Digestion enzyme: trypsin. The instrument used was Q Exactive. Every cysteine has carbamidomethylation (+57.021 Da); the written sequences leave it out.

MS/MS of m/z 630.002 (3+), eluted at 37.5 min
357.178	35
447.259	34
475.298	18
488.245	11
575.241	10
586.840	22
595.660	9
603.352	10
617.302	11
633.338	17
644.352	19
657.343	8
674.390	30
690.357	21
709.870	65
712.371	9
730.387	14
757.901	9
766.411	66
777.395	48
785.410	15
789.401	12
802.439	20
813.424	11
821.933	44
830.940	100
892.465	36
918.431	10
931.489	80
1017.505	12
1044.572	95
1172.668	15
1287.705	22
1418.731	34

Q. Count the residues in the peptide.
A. Residues: 16.

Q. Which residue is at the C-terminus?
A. The residue is lysine (K).

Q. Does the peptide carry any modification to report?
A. No reportable modification.

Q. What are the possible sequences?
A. NLEIMDKLEQAQNTIK [very strong]

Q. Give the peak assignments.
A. b3 (357.178) | y10++ (586.840) | y5 (603.352) | y11++ (644.352) | y6 (674.390) | y12++ (709.870) | y13-NH3++ (757.901) | y13++ (766.411) | y7-NH3 (785.410) | y7 (802.439) | y14-H2O++ (821.933) | y14++ (830.940) | y8 (931.489) | y9 (1044.572) | y10 (1172.668) | y11 (1287.705) | y12 (1418.731)

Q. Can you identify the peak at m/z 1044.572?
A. The ion at m/z 1044.572 is y9, corresponding to the last 9 residues (LEQAQNTIK), charge 1+.

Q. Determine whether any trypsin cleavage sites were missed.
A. 1 (after K7).

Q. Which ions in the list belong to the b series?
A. b3.